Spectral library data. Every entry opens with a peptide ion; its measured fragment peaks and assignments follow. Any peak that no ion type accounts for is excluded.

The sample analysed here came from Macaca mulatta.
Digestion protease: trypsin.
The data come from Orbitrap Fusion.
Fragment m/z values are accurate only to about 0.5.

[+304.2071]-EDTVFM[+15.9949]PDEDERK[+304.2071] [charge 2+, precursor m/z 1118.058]
549.29 ... 30 "b2"
607.43 ... 15 "y2"
736.47 ... 100 "y3"
737.42 ... 17 "y3 isotope"
749.38 ... 19 "b4"
843.96 ... 14 "y11(2+)"
896.51 ... 28 "b5"
962.50 ... 9 "y5-H2O"
980.55 ... 45 "y5"
981.47 ... 11 "y5 isotope"
1043.50 ... 33 "b6"
1077.55 ... 22 "y6-H2O"
1192.72 ... 47 "y7"
1255.65 ... 38 "b8"
1339.71 ... 16 "y8"
1486.68 ... 12 "y9"
1499.67 ... 59 "b10"
1500.65 ... 16 "b10 isotope"
1686.89 ... 36 "y11"
1687.92 ... 14 "y11 isotope"
Chance of being right: 0.99

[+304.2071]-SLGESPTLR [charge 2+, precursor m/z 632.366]
392.27 ... 12 "b1"
469.26 ... 8 "y4-NH3"
486.30 ... 9 "y4"
505.33 ... 11 "b2"
562.37 ... 8 "b3"
573.31 ... 100 "y5"
574.35 ... 25 "y5 isotope"
623.34 ... 44 "precursor-H2O(2+)"
663.38 ... 7 "a4"
691.40 ... 96 "b4"
692.37 ... 15 "b4 isotope"
759.40 ... 20 "y7"
778.41 ... 34 "b5"
779.28 ... 7 "b5 isotope"
872.45 ... 20 "y8"
958.51 ... 6 "b7-H2O"
959.45 ... 8 "b7-NH3"
976.43 ... 12 "b7"
1089.56 ... 16 "b8"
1090.54 ... 10 "b8 isotope"
Chance of being right: 0.99

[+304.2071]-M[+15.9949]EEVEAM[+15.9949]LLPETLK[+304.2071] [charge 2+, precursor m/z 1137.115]
451.28 ... 6 "y1"
564.31 ... 3 "y2"
665.36 ... 8 "y3"
809.30 ... 8 "b4"
873.46 ... 3 "y5-H2O"
874.41 ... 6 "y5-NH3"
891.45 ... 98 "y5"
938.37 ... 7 "b5"
1004.60 ... 13 "y6"
1005.71 ... 4 "y6 isotope"
1009.45 ... 9 "b6"
1117.63 ... 100 "y7"
1118.71 ... 8 "y7 isotope"
1156.34 ... 5 "b7"
1269.50 ... 11 "b8"
1270.52 ... 10 "b8 isotope"
1318.61 ... 22 "y9-NH3"
1319.62 ... 13 "y9-NH3 isotope"
1335.76 ... 9 "y9"
1364.63 ... 3 "b9-H2O"
1382.60 ... 56 "b9"
1383.64 ... 42 "b9 isotope"
1464.81 ... 7 "y10"
1465.82 ... 5 "y10 isotope"
1608.67 ... 5 "b11"
Chance of being right: 0.99

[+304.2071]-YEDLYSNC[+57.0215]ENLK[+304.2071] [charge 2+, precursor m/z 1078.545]
451.28 ... 27 "y1"
468.30 ... 11 "b1"
597.29 ... 23 "b2"
678.40 ... 27 "y3"
712.28 ... 100 "b3"
713.34 ... 12 "b3 isotope"
807.44 ... 15 "y4"
825.45 ... 33 "b4"
826.42 ... 11 "b4 isotope"
960.37 ... 9 "a5"
967.54 ... 9 "y5"
988.49 ... 63 "b5"
989.36 ... 15 "b5 isotope"
1069.93 ... 43 "precursor-H2O(2+)"
1168.52 ... 53 "y7"
1171.58 ... 9 "b7-H2O"
1189.43 ... 17 "b7"
1331.67 ... 27 "y8"
1426.70 ... 8 "y9-H2O"
1444.68 ... 84 "y9"
1445.77 ... 32 "y9 isotope"
1478.62 ... 22 "b9"
1559.65 ... 21 "y10"
1592.68 ... 22 "b10"
1593.64 ... 8 "b10 isotope"
1688.74 ... 28 "y11"
1689.89 ... 18 "y11 isotope"
1705.74 ... 42 "b11"
1706.74 ... 18 "b11 isotope"
Chance of being right: 0.99

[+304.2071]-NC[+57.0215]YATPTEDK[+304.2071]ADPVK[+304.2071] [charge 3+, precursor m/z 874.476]
451.32 ... 11 "y1"
633.38 ... 16 "y6(2+)"
647.39 ... 77 "y3"
648.45 ... 15 "y3 isotope"
762.38 ... 7 "y4"
813.29 ... 5 "b4"
833.45 ... 4 "y5"
854.46 ... 11 "y10(2+)"
894.89 ... 5 "b10(2+)"
914.49 ... 14 "b5"
978.96 ... 5 "b12-H2O(2+)"
987.94 ... 100 "b12(2+)"
1085.98 ... 5 "b14(2+)"
1356.64 ... 16 "b9"
1975.02 ... 4 "b12"
Chance of being right: 0.99